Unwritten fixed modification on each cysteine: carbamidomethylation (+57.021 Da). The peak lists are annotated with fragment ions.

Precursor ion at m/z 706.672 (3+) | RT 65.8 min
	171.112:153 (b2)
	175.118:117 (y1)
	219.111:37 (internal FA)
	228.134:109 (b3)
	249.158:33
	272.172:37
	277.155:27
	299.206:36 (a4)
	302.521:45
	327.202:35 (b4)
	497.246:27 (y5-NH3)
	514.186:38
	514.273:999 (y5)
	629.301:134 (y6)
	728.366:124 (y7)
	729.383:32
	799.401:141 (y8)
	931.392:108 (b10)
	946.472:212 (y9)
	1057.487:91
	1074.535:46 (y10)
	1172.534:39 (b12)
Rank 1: AVGVDTGGCNIQFAVDPANGR
Match probability: 99%
Modified residues: only the fixed ones; Calculated monoisotopic mass: 2116.9960 Da; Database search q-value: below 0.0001; Precursor neutral mass: 2116.994 Da

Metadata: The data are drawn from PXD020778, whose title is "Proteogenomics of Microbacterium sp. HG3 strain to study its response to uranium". Taxon: Microbacterium sp. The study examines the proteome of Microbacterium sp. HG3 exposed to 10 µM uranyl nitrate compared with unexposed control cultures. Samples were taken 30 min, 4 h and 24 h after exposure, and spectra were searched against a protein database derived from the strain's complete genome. Recorded for this sample: strain: HG3. Digestion: trypsin. The measurements were made on Q Exactive HF.